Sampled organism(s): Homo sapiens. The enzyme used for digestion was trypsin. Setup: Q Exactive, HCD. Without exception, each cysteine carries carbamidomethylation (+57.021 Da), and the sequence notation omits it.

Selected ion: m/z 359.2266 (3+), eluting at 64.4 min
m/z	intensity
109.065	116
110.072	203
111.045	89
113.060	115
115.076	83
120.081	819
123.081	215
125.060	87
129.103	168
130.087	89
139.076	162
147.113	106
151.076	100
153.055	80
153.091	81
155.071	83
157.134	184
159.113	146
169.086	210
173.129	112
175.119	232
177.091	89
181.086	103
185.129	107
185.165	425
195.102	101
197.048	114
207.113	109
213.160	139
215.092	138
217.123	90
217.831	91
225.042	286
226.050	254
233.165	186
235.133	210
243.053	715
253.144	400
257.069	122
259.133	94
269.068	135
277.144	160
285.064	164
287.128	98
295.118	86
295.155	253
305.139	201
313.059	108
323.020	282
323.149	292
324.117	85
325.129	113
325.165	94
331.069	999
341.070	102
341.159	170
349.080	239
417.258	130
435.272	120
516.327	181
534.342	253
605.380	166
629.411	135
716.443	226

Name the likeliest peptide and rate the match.
VLFSLVK(+114.04)R
Reliability: near certain

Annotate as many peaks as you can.
m/z 175.12: y1
m/z 417.26: y2
m/z 516.33: y3
m/z 629.41: y4
m/z 716.44: y5
m/z 213.16: b2
m/z 185.17: a2
m/z 120.08: F immonium

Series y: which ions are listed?
y1, y2, y3, y4 and y5.

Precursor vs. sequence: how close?
The error is +2.8 ppm, given a calculated m/z of 359.2256.